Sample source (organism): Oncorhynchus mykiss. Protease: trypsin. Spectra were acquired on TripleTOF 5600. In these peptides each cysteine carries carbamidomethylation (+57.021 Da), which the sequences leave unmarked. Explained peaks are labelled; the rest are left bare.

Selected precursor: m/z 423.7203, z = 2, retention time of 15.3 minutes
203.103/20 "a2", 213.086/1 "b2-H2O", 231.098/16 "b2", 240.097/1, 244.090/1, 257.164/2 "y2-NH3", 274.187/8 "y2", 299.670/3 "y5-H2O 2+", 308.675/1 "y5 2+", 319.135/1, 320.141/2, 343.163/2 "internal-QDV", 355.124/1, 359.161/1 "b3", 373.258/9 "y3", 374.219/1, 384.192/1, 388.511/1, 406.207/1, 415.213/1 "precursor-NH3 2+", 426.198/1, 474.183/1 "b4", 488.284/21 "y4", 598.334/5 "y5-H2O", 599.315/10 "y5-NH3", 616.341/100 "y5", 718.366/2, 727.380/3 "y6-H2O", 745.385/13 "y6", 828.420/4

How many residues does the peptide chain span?
7 residues.

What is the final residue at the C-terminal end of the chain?
It is arginine (R).

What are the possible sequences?
TEQDVVR
Confidence: almost certain

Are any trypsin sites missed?
Missed sites: 0.